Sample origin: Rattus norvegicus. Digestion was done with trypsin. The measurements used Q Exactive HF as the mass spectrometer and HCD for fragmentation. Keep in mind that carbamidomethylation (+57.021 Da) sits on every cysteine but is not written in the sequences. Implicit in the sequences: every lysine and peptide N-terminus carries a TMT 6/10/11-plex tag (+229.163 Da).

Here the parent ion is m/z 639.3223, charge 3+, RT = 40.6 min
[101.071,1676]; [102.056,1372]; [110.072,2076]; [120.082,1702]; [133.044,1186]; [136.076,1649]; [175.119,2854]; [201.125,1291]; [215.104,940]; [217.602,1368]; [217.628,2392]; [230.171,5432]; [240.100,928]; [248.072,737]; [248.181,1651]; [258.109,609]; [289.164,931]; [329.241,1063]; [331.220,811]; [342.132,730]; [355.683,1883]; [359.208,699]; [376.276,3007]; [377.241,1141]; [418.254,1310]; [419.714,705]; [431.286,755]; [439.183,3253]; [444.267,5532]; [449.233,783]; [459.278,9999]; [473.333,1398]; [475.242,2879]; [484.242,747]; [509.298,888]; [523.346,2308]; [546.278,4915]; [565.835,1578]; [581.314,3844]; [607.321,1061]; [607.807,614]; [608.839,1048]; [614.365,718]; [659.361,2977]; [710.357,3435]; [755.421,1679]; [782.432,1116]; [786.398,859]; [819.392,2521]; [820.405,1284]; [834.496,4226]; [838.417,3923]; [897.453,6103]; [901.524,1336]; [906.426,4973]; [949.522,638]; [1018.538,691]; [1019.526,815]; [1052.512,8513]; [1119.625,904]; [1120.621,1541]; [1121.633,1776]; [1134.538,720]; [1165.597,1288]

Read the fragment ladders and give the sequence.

A precursor at m/z 639.3223 with charge 3+ means a neutral mass of 1914.945 Da.

y series, reading in from the C-terminus, initial value water plus a proton (19.018):
y1 175.119: +156.101 = R
y2 289.164: +114.045 = N
y3 475.242: +186.078 = W
y4 546.278: +71.036 = A
y5 659.361: +113.083 = L/I
y6 819.392: +160.031 = C(+57.02)
y7 906.426: +87.034 = S
y9 1134.538: +228.112 = a gap that could be D + L/I, or E + V, or M + P
End of the y ladder to MH+: 781.41 = a gap (residues unknown)

The b series is read from the N-terminus and starts from a proton (1.007):
b1 331.220: +330.213 = T with the terminal +229.16
b2 459.278: +128.058 = Q
b? 782.432: +323.154 = a gap that could be H + W
b? 897.453: +115.021 = D

Between the cleavages of b 897.453 and y 906.426, by the precursor mass: 113.08 = L/I

Combined: TQ[gap 323.154]DLSCLAWNR. These steps give only the mass of each gap. Read L as L or I.

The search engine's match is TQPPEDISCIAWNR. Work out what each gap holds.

Gap 323.154 -> PPE (323.148)
The whole peptide comes to 1914.946 Da, against 1914.945 measured.

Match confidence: 99%
Fragment assignments: b(2) (459.278) | b(6) (897.453) | whole tag (230.171) | y(7) (906.426) | y(4) (546.278) | internal-PPED (439.183) | y(5) (659.361) | y(3) (475.242) | y(1) (175.119) | y(6) (819.392) | imm(Q) (101.071) | imm(E) (102.056) | imm(C(cam)) (133.044) | b(5) (782.432) | y(2) (289.164) | b(1) (331.220) | a(2) (431.286) | internal-PED (342.132) | y(9) (1134.538)